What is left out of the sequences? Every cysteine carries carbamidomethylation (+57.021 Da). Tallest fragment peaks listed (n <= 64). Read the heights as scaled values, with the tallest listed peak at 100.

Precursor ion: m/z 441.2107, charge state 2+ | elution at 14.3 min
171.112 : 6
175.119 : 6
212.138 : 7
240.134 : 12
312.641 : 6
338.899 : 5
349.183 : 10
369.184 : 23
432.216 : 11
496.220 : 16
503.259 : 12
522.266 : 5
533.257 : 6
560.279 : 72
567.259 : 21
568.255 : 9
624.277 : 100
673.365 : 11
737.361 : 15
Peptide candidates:
#1 GSLGAM[Oxidation]SSR [very strong, 99%]
Chemical formula: C33H60N12O14S
Monoisotopic mass: 880.4073 Da
Matched intensity: 88%
Backbone bonds with an ion: 6 of 8
From protein: Inosine-5'-monophosphate dehydrogenase (guaB, O67820)
Protein positions: 393-401
Protein's organism: Aquifex aeolicus
Measured neutral mass: 880.407 Da
Residues the ladder does not order: G1-S2
Explained peaks:
171.112	LG internal
175.119	y1
240.134	b3-H2O
312.641	y6²⁺
349.183	y3
369.184	y7²⁺
496.220	y4
503.259	y5-CH4SO
560.279	y6-CH4SO
567.259	y5
624.277	y6
673.365	y7-CH4SO
737.361	y7

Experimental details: The analysed material came from Aquifex aeolicus. Proteolysis was carried out with trypsin. Run on Q Exactive, fragmented with HCD.